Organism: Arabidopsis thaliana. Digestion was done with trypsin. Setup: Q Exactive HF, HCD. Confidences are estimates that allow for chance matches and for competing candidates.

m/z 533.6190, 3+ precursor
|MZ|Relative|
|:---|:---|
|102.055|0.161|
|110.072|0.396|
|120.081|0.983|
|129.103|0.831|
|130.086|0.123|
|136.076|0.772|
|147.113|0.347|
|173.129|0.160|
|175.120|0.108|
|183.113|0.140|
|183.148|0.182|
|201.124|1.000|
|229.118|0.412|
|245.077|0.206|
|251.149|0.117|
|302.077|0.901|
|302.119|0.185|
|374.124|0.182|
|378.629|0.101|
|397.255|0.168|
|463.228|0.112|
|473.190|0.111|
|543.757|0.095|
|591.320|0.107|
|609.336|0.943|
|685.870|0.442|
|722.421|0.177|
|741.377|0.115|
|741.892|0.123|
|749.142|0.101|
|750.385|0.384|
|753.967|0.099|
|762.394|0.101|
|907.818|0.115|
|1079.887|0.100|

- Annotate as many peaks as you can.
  [(201.124, "a2"), (609.336, "y5"), (129.103, "y1-H2O"), (136.076, "imm. Y"), (685.870, "y11(2+)"), (229.118, "b2"), (110.072, "imm. H"), (750.385, "y12(2+)"), (147.113, "y1"), (245.077, "int(ED)"), (722.421, "y6"), (397.255, "y3"), (102.055, "imm. E"), (130.086, "y1-NH3"), (251.149, "int(HL)"), (741.377, "y12-H2O(2+)"), (463.228, "int(IPDH)"), (473.190, "b4"), (591.320, "y5-H2O")]

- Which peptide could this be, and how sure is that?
  VEDELYKIPDHLK (prob. 0.99)

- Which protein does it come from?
  Protein COP1 SUPPRESSOR 2 (CSU2, F4HVZ5), residues 130 to 142; the same sequence is also encoded elsewhere (other genes: 1).

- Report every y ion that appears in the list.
  y1, y3, y5, y6, y11 and y12.

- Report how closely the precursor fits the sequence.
  The mass error is 0.0 ppm, as the calculated m/z is 533.6190.